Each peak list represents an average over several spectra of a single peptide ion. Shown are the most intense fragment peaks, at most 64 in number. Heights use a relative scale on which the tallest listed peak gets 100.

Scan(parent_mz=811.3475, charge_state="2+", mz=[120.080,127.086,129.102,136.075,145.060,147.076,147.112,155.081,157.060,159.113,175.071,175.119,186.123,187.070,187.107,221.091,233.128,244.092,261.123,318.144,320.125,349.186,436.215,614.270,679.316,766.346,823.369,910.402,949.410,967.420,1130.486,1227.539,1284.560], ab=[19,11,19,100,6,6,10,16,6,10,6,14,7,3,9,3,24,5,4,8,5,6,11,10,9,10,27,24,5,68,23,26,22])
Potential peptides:
#1 SSYGPYGSGSGWSSSR, very high, 99%
Modifications: none
Explained intensity: 85%
Backbone bonds with an ion: 12 of 15
Interpreted peaks: 136.075 imm. Y | 967.420 y10 | 823.369 y8 | 1227.539 y12 | 910.402 y9 | 233.128 int(PY-CO) | 1130.486 y11 | 1284.560 y13 | 155.081 int(GP) | 175.119 y1 | 127.086 int(GP-CO) | 436.215 y4 | 614.270 y12(2+) | 766.346 y7 | 679.316 y6 | 318.144 int(YGP) | 175.071 b2 | 147.076 a2 | 349.186 y3 | 145.060 int(GS) | 157.060 b2-H2O | 320.125 b3-H2O | 949.410 y10-H2O | 261.123 int(PY) | 221.091 int(YG)

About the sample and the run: The sample comes from Homo sapiens. Dissociation method: HCD.